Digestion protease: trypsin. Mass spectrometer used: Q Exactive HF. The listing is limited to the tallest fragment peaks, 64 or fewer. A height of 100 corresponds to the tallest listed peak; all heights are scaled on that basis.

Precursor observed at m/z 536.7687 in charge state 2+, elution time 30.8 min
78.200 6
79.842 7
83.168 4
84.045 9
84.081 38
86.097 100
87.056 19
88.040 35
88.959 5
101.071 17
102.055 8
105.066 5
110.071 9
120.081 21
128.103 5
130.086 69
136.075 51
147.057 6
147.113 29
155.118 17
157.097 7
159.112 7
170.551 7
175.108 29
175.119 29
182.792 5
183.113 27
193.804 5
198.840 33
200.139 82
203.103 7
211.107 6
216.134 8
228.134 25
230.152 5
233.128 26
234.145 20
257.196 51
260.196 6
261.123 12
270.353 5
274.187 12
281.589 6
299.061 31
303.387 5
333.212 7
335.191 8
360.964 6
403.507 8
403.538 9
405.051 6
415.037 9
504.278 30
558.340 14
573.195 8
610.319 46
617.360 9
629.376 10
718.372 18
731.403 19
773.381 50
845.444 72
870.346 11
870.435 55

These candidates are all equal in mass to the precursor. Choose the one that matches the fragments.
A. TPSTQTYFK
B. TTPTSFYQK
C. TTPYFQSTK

C fits best. Ion types: b and y; matched: 1 for A, 4 for B and 6 for C.

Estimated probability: 98%
Peak assignments: Q-NH3 immonium (84.045), K-NH3 immonium (84.081), Q immonium (101.071), F immonium (120.081), y1-NH3+ (130.086), Y immonium (136.075), y1+ (147.113), a2+ (175.108), b2+ (203.103), y2-H2O+ (230.152), y3+ (335.191), y5+ (610.319), y6+ (773.381), y7+ (870.435)
Looks chimeric with: NLNNLGNVSK, charge 2, m/z 536.79; its peaks: b2+ (228.134), y2+ (234.145), y3+ (333.212), y5+ (504.278), y6+ (617.360), y7+ (731.403), y8+ (845.444)